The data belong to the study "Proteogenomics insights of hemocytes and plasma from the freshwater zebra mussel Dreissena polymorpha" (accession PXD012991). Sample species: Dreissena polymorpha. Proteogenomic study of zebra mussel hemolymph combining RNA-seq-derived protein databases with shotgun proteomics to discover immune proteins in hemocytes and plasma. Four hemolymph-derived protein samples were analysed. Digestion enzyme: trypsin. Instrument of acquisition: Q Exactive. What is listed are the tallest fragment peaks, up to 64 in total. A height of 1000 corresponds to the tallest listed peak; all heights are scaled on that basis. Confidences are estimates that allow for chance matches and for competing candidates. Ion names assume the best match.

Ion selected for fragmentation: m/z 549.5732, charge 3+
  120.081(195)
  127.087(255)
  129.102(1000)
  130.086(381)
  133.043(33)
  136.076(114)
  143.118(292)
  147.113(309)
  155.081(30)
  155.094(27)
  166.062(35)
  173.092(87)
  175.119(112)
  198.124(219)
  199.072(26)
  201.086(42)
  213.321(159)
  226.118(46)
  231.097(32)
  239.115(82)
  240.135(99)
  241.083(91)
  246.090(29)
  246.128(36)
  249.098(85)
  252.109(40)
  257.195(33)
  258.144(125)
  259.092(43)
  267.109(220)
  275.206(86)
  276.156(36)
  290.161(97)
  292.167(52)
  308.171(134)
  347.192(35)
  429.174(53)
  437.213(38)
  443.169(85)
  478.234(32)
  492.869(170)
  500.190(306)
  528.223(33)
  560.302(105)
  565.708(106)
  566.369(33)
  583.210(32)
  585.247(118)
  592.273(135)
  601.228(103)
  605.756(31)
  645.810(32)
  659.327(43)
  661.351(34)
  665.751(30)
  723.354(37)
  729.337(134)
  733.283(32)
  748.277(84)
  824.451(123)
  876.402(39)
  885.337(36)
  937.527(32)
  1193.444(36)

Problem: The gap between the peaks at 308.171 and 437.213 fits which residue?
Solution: The residue mass of glutamate (E) is 129.043, which matches the gap of 129.042.

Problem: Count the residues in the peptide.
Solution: It has 14 residues.

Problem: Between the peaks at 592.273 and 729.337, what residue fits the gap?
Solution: Gap 137.064: histidine (H), residue mass 137.059.

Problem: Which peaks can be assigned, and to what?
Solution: 147.113: y1, 276.156: y2, 347.192: y3, 478.234: y4, 592.273: y5, 729.337: y6, 876.402: y7, 605.756: y10++, 492.869: y12+++, 308.171: b3, 437.213: b4, 528.223: b9++, 585.247: b10++, 129.102: y1-H2O, 130.086: y1-NH3, 258.144: y2-H2O, 290.161: b3-H2O, 143.118: a2, 120.081: F immonium, 133.043: C(cam) immonium

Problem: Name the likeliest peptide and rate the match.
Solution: AVHESC(+57.02)SFHNMAEK
Assignment confidence: 99%